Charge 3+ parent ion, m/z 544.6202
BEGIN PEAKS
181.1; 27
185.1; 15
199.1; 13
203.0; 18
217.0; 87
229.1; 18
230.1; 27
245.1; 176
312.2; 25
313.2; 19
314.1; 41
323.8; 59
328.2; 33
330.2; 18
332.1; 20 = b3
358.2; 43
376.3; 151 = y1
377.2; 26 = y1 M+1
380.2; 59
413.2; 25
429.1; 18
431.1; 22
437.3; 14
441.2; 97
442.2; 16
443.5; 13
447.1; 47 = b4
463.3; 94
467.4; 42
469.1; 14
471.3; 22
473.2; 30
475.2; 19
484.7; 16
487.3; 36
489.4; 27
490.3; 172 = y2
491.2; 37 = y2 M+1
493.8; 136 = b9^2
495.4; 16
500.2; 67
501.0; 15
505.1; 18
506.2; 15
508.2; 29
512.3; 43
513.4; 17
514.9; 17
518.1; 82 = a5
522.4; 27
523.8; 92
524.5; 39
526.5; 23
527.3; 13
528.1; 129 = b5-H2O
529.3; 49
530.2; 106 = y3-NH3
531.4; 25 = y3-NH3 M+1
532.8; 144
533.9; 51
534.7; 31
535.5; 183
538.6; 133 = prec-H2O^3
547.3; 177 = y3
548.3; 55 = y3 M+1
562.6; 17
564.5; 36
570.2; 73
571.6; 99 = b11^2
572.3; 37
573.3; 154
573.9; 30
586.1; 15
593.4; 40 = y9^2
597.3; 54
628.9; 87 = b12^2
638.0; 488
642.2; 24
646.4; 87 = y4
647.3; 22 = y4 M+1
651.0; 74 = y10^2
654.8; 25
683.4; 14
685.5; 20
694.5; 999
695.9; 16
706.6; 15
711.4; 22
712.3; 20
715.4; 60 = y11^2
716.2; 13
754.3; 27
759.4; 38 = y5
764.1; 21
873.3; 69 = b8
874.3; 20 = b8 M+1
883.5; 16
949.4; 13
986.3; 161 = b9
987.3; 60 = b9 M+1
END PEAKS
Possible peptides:
  DSEDVPMVLVGNK(tmt) [very strong]
Intensity explained: 33%
Cleavages seen: 8 of 12
Source protein: GTPase KRas (KRAS, P01116)
Organism: Homo sapiens
Observed mass: 1630.839 Da

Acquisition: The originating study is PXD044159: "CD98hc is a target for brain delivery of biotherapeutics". Sample: Homo sapiens. Enzymatic digestion was performed using trypsin. Measured on Orbitrap Fusion (CID). MS2 resolution: low (0.5 m/z tolerance).